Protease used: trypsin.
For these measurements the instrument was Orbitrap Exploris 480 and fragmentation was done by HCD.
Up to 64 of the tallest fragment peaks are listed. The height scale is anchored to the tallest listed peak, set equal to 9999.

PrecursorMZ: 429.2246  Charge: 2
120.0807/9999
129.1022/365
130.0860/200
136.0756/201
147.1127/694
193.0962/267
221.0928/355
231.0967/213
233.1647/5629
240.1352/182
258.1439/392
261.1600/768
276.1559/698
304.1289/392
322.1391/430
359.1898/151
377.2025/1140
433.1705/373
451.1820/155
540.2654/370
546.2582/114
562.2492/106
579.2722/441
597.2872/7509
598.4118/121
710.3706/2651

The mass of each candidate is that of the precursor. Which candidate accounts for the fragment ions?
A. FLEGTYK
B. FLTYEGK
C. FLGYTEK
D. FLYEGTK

Option: C; peptide: FLGYTEK.

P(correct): 0.99
Marked peaks:
  120.0807 immonium F
  597.2872 y5
  233.1647 a2
  710.3706 y6
  377.2025 y3
  261.1600 b2
  276.1559 y2
  147.1127 y1
  579.2722 y5-18
  322.1391 GYT internal
  258.1439 y2-18
  304.1289 GYT-18 internal
  540.2654 y4
  129.1022 y1-18
  221.0928 GY internal
  193.0962 GY-28 internal
  231.0967 TE internal
  136.0756 immonium Y
  130.0860 y1-17
  451.1820 GYTE internal
  359.1898 y3-18